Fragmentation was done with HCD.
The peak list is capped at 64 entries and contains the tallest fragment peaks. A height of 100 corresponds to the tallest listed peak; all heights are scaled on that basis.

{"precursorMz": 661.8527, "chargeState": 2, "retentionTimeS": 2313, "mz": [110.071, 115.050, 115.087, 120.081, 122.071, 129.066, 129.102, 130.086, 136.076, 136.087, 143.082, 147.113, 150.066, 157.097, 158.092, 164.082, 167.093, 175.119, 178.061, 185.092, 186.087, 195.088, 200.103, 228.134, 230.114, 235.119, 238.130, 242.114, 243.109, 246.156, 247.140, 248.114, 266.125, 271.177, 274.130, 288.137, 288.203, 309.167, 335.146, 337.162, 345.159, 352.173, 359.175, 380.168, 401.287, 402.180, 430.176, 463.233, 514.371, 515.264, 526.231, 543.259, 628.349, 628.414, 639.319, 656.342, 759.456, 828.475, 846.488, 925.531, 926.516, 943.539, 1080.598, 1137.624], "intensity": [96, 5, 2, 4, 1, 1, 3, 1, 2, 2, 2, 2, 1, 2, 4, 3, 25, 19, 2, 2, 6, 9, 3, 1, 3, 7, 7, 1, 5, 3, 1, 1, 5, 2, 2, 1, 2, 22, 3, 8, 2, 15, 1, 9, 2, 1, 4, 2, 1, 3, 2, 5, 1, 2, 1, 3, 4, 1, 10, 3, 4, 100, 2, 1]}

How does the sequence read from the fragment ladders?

For precursor m/z 661.8527 and charge 2+: neutral mass 1321.691 Da.

Here is the y series, read from the C-terminus and starting from water plus a proton (19.018):
y1 175.119: +156.101 = R
y2 288.203: +113.084 = L/I
y3 401.287: +113.084 = L/I
y4 514.371: +113.084 = L/I
y5 628.414: +114.043 = N
y6 759.456: +131.042 = M
y7 846.488: +87.032 = S
y8 943.539: +97.051 = P
y9 1080.598: +137.059 = H
y10 1137.624: +57.026 = G
From the final y ion to the whole peptide (MH+): 185.07 = a gap that fits A + N, or G + Q (order open)

The b ions, taken from the N-terminus, build up from a proton (1.007):
b(n) 115.050: +114.043 = maybe N, or G + G
b(n) 186.087: +71.037 = A
b(n) 243.109: +57.022 = G
b(n) 380.168: +137.059 = H

Together the steps give <gap 114.043>AGHPSMNLLLR, with each open stretch written as its mass. Leu and Ile weigh the same, so both are written L.

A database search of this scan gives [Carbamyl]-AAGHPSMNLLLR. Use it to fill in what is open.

114.043 Da is [Carbamyl]-A, whose residues add up to 114.043.
The whole peptide comes to 1321.692 Da, against 1321.691 measured.

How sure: 99%
Peak identities: y(1) 175.119 | y(2) 288.203 | y(3) 401.287 | y(4) 514.371 | y(5) 628.414 | y(6) 759.456 | y(7) 846.488 | y(8) 943.539 | y(9) 1080.598 | y(10) 1137.624 | b(1) 115.050 | b(2) 186.087 | b(3) 243.109 | b(4) 380.168 | y(2)-NH3 271.177 | y(7)-H2O 828.475 | y(8)-H2O 925.531 | y(8)-NH3 926.516 | a(2) 158.092 | a(4) 352.173 | int AG 129.066 | int PS-CO 157.097 | int GH-CO 167.093 | int PS 185.092 | int GH 195.088 | int NL 228.134 | int HP 235.119 | int AGH 266.125 | int MNL 359.175 | int PSMN 430.176 | int PSMNL 543.259 | int PSMNLL 656.342 | Imm-H 110.071